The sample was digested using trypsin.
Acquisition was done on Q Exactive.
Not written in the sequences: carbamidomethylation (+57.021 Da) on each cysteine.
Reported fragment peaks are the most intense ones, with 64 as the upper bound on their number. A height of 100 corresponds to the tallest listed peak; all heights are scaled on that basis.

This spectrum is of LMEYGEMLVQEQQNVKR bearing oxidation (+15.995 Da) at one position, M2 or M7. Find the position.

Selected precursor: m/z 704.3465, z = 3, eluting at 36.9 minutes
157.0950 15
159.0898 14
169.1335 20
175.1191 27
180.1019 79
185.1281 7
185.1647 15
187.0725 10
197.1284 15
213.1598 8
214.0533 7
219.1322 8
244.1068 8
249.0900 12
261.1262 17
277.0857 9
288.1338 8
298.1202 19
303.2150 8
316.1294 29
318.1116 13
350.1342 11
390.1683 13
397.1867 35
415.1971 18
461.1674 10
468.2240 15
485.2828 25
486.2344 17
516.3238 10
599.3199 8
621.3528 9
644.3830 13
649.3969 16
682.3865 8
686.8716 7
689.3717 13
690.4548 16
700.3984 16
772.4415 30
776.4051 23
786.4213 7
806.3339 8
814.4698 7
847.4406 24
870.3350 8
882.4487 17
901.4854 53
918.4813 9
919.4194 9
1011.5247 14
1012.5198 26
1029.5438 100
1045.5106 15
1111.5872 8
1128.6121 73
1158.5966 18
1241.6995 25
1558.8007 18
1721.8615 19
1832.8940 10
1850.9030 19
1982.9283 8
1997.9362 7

Localization to M2 is in line with y13 at 1558.8007, y14 at 1721.8615 and y15 at 1850.9030; localization to M7 is not. The site is M2: LM[Oxidation]EYGEMLVQEQQNVKR.

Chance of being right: 99%
Labelled peaks: y1 +R 175.1191, y2 +K 303.2150, y4 +NV 516.3238, y5 +Q 644.3830, y6 +Q 772.4415, y7 +E 901.4854, y8 +Q 1029.5438, y9 +V 1128.6121, y10 +L 1241.6995, y10(2+) 621.3528, y11(2+) +M 686.8716, y13 +GE 1558.8007, y14 +Y 1721.8615, y15 +E 1850.9030, y16 +M[Oxidation] 1997.9362, b2 +LM[Oxidation] 261.1262, b3 +E 390.1683, b7 870.3350, y8-18 1011.5247, y8-17 1012.5198, y9-17 1111.5872, y15-18 1832.8940, b2-64 197.1284, b7-64 806.3339, b8-64 919.4194, internal-LV-28 185.1647, internal-GE 187.0725, internal-LV 213.1598, internal-M[Oxidation]E-28 249.0900, internal-M[Oxidation]E 277.0857, internal-GEM 318.1116, internal-EYG 350.1342